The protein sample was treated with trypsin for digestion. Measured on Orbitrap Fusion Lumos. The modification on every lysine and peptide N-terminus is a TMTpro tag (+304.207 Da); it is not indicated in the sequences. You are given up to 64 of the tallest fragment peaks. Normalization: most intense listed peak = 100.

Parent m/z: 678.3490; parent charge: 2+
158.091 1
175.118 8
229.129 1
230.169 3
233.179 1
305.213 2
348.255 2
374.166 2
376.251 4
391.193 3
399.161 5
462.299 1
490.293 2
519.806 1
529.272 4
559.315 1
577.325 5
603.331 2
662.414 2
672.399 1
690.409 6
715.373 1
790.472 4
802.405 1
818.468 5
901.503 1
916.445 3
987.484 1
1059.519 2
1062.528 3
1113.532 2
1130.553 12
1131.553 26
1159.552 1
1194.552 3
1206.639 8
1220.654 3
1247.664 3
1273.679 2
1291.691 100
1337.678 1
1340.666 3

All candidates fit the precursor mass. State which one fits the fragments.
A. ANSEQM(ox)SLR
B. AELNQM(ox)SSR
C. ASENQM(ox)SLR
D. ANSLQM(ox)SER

The answer is D.

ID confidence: secure, 99%
Interpreted peaks:
ion	m/z
y1	175.118
y3	391.193
b1	376.251
b2	490.293
b3	577.325
b4	690.409
b5	818.468
y1-17	158.091
y3-17	374.166
y6-64	715.373
y7-64	802.405
y8-64	916.445
b3-18	559.315
b4-18	672.399
b6-64	901.503
a1	348.255
a2	462.299
a4	662.414
a5	790.472
intact tag	305.213